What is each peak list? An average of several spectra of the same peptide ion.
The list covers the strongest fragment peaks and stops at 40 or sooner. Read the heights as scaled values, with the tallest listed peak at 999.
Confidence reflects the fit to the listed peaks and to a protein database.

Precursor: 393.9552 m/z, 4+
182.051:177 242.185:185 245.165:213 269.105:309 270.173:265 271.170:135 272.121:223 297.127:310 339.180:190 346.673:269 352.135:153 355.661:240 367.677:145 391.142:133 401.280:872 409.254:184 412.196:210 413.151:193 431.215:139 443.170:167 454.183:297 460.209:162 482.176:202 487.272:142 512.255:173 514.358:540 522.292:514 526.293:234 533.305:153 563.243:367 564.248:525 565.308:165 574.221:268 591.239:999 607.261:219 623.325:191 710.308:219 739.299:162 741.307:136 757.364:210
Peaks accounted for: {"y4": 522.292, "y5": 623.325, "b2": 269.105, "b4": 454.183, "b5": 591.239, "y2-H2O": 242.185, "b5-NH3": 574.221, "a5": 563.243, "int. NHFL": 512.255}
Call: MHANHFLVTDFLK - 90%
Modified residues: none; Chemical formula: C73H109N19O18S; Calculated mass: 1571.7919 Da; Share of listed intensity explained: 31%; Bond coverage: 5 of 12

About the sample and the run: The sample material stems from Zea mays. Fragmented by CID.